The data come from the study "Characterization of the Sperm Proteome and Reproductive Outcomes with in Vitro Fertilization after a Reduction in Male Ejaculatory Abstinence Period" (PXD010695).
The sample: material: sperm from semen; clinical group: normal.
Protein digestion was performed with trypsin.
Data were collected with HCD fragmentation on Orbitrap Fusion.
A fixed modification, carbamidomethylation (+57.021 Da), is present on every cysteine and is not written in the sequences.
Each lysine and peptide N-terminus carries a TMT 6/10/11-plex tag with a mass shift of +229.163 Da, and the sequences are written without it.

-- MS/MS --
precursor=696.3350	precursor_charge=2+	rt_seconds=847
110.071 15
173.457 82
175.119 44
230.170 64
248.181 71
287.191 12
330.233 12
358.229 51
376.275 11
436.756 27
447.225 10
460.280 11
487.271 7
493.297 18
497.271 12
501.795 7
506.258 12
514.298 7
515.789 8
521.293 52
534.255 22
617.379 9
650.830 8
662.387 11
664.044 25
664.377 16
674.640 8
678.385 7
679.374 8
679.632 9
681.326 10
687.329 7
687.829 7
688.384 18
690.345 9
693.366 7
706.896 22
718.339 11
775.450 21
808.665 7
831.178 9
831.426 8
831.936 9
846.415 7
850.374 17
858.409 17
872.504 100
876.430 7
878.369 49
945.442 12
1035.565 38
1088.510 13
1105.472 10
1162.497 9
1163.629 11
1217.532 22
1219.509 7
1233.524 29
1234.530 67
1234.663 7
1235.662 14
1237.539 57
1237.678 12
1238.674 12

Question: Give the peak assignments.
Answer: y1 at 175.12 | tag ion at 230.17 | b1 at 287.19 | b2 at 447.23 | y4-NH3 at 497.27 | a3 at 506.26 | y4 at 514.30 | b3 at 534.26 | prec-H2O^2 at 687.33 | prec-NH3^2 at 687.83 | a5 at 690.35 | b5 at 718.34 | a6 at 850.37 | y7 at 858.41 | b6 at 878.37 | y8 at 945.44 | b8 at 1088.51 | y9 at 1105.47 | b9 at 1217.53

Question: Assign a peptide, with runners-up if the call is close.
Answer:
#1 GCSPSCPLER | firm

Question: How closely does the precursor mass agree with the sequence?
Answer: Calculated m/z: 696.3341; error: +1.3 ppm.

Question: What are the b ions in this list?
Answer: b1, b2, b3, b5, b6, b8 and b9.

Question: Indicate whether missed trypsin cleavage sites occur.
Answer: Zero missed sites.